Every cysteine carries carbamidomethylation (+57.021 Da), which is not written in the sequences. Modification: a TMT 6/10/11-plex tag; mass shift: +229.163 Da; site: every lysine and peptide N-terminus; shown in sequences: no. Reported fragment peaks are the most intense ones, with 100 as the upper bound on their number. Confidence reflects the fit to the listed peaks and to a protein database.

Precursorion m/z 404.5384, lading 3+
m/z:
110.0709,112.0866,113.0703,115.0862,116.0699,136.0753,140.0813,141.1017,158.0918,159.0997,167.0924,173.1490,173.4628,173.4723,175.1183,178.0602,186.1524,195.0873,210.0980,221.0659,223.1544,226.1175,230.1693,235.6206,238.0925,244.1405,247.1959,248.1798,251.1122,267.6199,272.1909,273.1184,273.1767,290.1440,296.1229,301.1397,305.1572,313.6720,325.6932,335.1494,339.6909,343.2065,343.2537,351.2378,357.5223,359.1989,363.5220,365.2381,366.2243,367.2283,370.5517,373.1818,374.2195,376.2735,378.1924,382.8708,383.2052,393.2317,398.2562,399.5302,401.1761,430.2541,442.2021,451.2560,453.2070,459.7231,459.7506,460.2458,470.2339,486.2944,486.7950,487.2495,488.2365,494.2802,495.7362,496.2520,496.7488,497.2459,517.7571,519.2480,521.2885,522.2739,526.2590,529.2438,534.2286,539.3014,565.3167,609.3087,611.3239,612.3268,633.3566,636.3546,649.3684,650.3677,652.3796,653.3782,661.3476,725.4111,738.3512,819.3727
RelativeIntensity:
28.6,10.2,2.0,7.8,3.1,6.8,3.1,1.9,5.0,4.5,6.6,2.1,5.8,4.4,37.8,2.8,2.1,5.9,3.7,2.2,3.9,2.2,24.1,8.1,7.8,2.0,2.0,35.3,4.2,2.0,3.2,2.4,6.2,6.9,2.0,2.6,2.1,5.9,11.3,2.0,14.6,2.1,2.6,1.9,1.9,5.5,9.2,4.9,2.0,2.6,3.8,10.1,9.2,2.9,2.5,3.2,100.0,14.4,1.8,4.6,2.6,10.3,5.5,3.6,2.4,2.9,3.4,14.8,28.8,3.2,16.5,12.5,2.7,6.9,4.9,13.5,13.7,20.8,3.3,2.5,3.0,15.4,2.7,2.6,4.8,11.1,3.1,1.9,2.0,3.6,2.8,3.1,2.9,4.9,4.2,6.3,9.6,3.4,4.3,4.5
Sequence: YERPM[Oxidation]DR
Posterior probability: 95%
Could also be: none
Chemical formula: C48[13C]4H83N14[15N]O16S
Calculated monoisotopic mass: 1210.5967 Da
Precursor error: -2.8 ppm
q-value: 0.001
Source protein: RRM domain-containing protein (CTHT_0062190, G0SE27)
Location: 278-284
Order not fixed by the main ion series: P4-M5
Labelled peaks:
ion	m/z
prec-CH4SO+++	383.2052
y1+	175.1183
y4-CH4SO+	470.2339
whole tag	230.1693
b2+	522.2739
b3++	339.6909
b1+	393.2317
imm(R-NH3)	112.0866
y3-CH4SO+	373.1818
b3-NH3+	661.3476
y4-CH4SO++	235.6206
a2+	494.2802
y2+	290.1440
imm(Y)	136.0753
y1-NH3+	158.0918
a1+	365.2381
y4+	534.2286
y6+	819.3727
b6++	519.2480
y2-NH3+	273.1184
y4++	267.6199

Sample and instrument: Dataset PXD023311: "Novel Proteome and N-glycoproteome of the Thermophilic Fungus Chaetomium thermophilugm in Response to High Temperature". The specimen is from Thermochaetoides thermophila. Recorded for this sample: strain: CGMCC 3.17990; material: mycelium; medium: CCM medium; time: 3 days growth; temperature: 30, 50 and 55 °C mixed in one TMT set; fraction: 12. Digestion protease: trypsin. Acquisition: HCD on Q Exactive Plus.